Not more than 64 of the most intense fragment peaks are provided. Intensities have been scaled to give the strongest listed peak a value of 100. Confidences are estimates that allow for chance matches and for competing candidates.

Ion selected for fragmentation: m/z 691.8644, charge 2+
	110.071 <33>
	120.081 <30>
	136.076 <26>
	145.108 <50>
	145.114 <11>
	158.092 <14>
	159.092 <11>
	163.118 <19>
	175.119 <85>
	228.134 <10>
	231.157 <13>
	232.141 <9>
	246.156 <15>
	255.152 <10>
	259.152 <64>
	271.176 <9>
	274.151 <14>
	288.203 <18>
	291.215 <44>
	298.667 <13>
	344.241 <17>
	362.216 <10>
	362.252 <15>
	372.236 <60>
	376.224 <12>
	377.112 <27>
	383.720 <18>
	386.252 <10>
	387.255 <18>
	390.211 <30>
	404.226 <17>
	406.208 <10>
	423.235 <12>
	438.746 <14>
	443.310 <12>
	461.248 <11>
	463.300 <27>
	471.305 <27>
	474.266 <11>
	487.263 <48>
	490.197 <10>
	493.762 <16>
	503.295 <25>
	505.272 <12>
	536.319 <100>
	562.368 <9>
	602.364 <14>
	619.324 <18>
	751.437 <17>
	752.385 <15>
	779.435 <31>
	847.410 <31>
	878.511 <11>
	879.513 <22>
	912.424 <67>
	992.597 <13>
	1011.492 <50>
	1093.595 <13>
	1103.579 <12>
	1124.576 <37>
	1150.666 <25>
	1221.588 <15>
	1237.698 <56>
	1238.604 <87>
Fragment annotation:
mz,ion
536.319,y4
175.119,y1
912.424,y7
259.152,b1
372.236,b2
1011.492,y8
145.108,whole tag
1124.576,y9
847.410,b6
120.081,imm. F
471.305,b3
377.112,int. C[Carbamidomethyl]TD
344.241,a2
158.092,y1-17
231.157,a1
423.235,y3
443.310,a3
406.208,y3-17
490.197,int. C[Carbamidomethyl]TDL
Possible peptides:
  [iTRAQ4plex]-NLVC[Carbamidomethyl]TDLFTR: very high
Formula: C57[13C]3H99N16[15N]O18S; Bonds covered: 6 of 9; Protein: Probable ATP-dependent RNA helicase DDX6 (Ddx6, P54823); Protein's organism: Mus musculus; Precursor neutral mass: 1381.714 Da

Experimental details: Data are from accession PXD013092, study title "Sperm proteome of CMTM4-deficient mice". Derived from Mus musculus. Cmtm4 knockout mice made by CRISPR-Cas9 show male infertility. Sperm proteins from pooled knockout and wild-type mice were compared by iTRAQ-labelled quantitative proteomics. Recorded for this sample: material: sperm; itraq mix: Cmtm4 knockout and wild type. The proteins underwent trypsin digestion. Spectra from Q Exactive.